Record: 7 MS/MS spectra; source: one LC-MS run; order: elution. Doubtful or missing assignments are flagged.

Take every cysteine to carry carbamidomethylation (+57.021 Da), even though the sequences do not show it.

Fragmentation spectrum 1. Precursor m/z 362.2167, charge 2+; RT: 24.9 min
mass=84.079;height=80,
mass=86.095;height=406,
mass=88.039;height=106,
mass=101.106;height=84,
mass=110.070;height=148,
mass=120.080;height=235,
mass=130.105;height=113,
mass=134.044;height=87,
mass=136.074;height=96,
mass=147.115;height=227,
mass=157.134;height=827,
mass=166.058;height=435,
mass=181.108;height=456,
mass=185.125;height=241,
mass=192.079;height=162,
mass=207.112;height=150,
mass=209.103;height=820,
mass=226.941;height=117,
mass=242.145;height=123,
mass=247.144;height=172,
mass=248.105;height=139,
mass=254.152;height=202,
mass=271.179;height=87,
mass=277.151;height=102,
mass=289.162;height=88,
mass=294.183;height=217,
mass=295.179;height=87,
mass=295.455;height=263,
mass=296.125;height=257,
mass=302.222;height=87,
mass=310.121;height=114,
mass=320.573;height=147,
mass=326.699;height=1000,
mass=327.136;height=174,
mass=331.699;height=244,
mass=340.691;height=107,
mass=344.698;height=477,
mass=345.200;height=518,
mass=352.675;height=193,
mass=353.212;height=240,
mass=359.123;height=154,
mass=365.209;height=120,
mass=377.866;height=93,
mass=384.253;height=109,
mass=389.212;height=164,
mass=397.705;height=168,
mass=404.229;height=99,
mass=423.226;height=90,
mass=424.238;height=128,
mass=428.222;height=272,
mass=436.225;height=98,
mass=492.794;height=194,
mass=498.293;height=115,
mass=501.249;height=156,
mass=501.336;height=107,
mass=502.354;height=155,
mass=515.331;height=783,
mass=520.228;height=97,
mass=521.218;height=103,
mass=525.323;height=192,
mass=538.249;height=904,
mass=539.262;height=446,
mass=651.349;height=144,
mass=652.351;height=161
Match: AHGGLIR [high]
Termini: one end was not made by the enzyme
Fragment matches:
* 86.095 = Imm-L/I
* 110.070 = Imm-H
* 181.108 = a2
* 209.103 = b2
* 271.179 = y2-NH3
* 326.699 = y6(2+)
* 353.212 = p-H2O(2+)
* 384.253 = y3-NH3
* 436.225 = b5
* 515.331 = y5

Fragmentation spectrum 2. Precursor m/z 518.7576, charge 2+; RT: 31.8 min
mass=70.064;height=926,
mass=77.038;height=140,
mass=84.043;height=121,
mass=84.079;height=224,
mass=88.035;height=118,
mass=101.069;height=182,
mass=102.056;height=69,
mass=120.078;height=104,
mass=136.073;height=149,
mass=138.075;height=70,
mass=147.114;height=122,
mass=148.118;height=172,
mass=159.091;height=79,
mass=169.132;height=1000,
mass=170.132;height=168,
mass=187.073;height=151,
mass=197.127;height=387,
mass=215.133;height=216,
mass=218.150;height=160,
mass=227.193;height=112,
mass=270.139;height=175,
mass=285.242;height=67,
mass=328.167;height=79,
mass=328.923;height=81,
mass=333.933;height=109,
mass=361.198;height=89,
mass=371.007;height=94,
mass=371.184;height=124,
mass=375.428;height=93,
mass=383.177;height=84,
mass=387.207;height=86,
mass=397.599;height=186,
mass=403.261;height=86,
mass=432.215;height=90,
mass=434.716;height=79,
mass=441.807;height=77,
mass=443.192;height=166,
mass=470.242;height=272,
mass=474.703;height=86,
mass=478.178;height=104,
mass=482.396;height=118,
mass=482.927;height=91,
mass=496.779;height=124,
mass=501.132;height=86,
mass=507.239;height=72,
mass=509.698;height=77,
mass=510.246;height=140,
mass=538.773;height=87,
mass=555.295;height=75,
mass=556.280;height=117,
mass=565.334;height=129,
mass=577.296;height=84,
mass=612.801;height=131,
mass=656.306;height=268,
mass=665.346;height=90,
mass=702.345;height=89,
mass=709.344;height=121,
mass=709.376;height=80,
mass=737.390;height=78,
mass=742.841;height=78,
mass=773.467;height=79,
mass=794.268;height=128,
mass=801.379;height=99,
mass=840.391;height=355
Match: PVMDQTFAK [very high]
Termini: one end was not made by the enzyme
Fragment matches:
* 70.064 = Imm-P
* 84.043 = Imm-Q-NH3
* 101.069 = Imm-Q
* 120.078 = Imm-F
* 147.114 = y1
* 169.132 = a2
* 197.127 = b2
* 218.150 = y2
* 328.167 = b3
* 443.192 = b4
* 470.242 = y8(2+)
* 510.246 = p-NH3(2+)
* 577.296 = y5-NH3
* 709.344 = y6
* 840.391 = y7

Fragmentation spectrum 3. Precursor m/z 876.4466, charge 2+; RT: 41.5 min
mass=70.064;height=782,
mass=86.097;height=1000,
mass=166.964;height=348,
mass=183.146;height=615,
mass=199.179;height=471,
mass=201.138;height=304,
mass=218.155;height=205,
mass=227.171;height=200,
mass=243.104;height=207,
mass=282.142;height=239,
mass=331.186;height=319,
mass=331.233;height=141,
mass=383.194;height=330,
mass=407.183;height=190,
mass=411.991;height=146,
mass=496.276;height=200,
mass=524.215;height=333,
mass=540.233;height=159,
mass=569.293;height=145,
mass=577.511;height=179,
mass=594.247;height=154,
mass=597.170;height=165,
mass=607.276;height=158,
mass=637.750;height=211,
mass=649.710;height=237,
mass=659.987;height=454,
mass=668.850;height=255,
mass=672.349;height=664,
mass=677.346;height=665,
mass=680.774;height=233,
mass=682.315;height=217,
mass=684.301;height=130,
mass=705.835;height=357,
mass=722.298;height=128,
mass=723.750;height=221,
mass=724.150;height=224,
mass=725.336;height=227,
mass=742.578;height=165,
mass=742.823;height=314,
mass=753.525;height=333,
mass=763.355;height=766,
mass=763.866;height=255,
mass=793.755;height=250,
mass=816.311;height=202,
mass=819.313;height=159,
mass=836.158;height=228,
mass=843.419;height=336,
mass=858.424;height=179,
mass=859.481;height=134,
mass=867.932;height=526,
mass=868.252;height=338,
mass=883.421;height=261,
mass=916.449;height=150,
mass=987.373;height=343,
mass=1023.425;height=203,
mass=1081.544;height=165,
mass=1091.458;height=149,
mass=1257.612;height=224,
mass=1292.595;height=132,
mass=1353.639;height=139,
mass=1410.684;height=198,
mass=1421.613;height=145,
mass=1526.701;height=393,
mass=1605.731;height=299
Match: no confident match

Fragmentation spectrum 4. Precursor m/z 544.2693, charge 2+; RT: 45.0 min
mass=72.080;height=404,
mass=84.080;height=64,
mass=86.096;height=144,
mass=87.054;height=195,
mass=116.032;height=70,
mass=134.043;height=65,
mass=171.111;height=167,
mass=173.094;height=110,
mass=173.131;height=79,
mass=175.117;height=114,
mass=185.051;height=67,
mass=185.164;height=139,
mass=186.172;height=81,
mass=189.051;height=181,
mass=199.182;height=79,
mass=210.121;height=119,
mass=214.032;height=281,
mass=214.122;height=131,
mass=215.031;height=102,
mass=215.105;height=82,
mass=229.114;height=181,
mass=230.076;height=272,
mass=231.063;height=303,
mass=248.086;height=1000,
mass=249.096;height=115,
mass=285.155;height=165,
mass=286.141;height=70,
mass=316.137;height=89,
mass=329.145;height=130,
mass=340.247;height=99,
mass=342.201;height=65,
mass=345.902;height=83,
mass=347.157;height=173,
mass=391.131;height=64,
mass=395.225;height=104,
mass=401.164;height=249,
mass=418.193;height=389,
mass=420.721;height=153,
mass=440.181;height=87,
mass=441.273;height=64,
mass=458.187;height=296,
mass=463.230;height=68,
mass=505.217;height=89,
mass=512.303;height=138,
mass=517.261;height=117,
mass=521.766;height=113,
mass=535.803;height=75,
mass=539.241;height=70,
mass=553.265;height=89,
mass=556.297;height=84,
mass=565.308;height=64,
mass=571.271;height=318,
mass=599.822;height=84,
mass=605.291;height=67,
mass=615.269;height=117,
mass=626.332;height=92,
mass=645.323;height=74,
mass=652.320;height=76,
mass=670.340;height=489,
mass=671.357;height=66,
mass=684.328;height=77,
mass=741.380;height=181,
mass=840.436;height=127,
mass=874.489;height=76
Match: NDVELVAVND [very high]
Termini: one end was not made by the enzyme
Fragment matches:
* 72.080 = Imm-V
* 86.096 = Imm-L/I
* 116.032 = y1-H2O
* 134.043 = y1
* 171.111 = internal-VA
* 230.076 = b2
* 231.063 = y2-NH3
* 248.086 = y2
* 285.155 = internal-AVN
* 329.145 = b3
* 342.201 = internal-VEL
* 347.157 = y3
* 401.164 = y4-NH3
* 418.193 = y4
* 440.181 = b4-H2O
* 441.273 = internal-VELV
* 458.187 = b4
* 517.261 = y5
* 553.265 = b5-H2O
* 571.271 = b5
* 670.340 = b6
* 741.380 = b7
* 840.436 = b8

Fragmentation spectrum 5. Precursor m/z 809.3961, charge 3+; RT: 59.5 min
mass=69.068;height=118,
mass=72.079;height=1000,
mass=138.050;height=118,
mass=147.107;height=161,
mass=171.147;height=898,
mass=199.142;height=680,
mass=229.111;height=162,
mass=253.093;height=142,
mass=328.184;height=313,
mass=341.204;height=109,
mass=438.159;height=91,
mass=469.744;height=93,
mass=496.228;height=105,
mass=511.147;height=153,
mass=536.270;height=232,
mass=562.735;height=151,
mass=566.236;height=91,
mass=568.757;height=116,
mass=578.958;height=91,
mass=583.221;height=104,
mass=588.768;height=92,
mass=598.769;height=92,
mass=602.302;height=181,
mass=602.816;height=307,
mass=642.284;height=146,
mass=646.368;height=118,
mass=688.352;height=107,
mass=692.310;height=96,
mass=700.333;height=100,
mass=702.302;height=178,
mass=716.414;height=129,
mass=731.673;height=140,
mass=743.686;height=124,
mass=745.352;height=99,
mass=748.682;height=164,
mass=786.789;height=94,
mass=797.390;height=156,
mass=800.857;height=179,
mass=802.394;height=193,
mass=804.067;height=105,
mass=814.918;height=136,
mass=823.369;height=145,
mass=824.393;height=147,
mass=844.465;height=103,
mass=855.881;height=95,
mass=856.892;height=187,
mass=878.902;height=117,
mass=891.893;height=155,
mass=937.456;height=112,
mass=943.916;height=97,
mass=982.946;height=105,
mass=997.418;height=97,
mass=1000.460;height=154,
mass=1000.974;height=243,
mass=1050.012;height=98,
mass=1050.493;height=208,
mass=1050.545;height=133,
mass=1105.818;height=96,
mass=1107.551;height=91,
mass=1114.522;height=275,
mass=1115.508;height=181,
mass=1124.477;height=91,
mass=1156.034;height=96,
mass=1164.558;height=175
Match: VVEVNEELNSSPGLINSSPYEK and a sodium ion in place of a proton (+21.982 Da), position not fixed by the fragments [low]
Fragment matches:
* 72.079 = Imm-V
* 171.147 = a2
* 199.142 = b2
* 328.184 = b3
* 536.270 = y4
* 602.816 = y11(2+)
* 692.310 = b6
* 700.333 = y19(3+)
* 824.393 = y7
* 937.456 = y8
* 1000.460 = y18(2+)
* 1050.012 = y19(2+)
* 1050.545 = y9
* 1107.551 = y10
* 1114.522 = y20(2+)

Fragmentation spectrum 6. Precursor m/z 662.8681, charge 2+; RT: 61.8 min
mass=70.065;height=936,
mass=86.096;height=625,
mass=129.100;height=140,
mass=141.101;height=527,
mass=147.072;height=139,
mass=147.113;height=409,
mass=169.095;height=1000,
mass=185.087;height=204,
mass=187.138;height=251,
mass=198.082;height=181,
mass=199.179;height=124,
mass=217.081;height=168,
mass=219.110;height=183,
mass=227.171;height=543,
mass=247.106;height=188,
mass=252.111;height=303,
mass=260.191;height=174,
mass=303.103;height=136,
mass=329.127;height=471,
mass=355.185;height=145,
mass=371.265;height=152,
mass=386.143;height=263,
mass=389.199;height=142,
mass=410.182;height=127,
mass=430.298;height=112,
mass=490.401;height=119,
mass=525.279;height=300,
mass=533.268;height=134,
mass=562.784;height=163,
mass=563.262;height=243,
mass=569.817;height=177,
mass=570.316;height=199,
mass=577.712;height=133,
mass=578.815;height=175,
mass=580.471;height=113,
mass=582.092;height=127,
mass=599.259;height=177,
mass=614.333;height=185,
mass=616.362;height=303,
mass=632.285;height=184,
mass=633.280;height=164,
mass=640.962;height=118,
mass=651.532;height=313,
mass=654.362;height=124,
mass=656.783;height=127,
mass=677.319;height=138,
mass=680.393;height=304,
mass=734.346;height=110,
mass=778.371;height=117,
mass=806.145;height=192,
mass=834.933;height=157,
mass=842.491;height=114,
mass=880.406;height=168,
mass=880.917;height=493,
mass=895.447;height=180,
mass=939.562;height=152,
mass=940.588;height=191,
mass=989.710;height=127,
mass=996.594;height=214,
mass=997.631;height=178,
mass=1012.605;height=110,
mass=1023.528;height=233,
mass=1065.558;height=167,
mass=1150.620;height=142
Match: PACGPLIDAVAIK [very high]
Termini: one end was not made by the enzyme
Fragment matches:
* 70.065 = Imm-P
* 86.096 = Imm-L/I
* 129.100 = y1-H2O
* 141.101 = a2
* 147.113 = y1
* 169.095 = b2
* 260.191 = y2
* 329.127 = b3
* 386.143 = b4
* 430.298 = y4
* 569.817 = y11-H2O(2+)
* 570.316 = y11-NH3(2+)
* 578.815 = y11(2+)
* 614.333 = y12(2+)
* 616.362 = y6
* 654.362 = p-NH3(2+)
* 895.447 = b9
* 939.562 = y9
* 996.594 = y10
* 1065.558 = b11

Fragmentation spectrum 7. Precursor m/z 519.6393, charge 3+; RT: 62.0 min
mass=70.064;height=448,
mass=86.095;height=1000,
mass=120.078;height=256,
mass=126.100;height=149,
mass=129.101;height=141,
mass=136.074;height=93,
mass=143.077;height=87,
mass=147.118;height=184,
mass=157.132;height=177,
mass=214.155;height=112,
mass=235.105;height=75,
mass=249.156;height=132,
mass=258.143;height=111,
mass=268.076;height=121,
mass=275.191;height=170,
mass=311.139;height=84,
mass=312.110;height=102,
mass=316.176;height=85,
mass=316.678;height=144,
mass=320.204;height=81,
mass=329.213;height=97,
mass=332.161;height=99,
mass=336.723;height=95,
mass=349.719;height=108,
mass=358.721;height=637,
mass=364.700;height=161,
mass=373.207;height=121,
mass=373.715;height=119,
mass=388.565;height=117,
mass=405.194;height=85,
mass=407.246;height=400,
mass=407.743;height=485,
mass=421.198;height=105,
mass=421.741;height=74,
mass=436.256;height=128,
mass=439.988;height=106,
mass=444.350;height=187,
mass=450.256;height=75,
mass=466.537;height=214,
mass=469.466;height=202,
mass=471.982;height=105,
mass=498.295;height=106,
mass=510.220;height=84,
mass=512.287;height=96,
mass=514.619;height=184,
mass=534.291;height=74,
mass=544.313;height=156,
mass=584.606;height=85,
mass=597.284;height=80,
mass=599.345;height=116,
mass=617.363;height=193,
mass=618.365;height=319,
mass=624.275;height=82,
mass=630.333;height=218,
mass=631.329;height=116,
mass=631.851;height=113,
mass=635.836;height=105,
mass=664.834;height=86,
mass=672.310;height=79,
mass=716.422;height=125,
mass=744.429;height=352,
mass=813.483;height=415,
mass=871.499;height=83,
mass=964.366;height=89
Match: LYKEPIPVTQ[Deamidated]LVR [low]
Fragment matches:
* 70.064 = Imm-P
* 86.095 = Imm-L/I
* 136.074 = Imm-Y
* 249.156 = a2
* 316.176 = b5(2+)
* 358.721 = y6(2+)
* 407.246 = y7(2+)
* 534.291 = b4
* 599.345 = y5-H2O
* 617.363 = y5
* 716.422 = y6
* 744.429 = b6
* 813.483 = y7

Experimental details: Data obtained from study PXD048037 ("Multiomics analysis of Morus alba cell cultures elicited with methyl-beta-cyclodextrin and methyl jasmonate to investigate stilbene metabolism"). The sample is from Morus alba. Sample conditions: material: suspension culture cells; extract: total protein, phenol extraction, tryptic digest; time: 24 h. Enzyme: trypsin. How were the spectra acquired? On 6550 iFunnel Q-TOF LC/MS, using CID.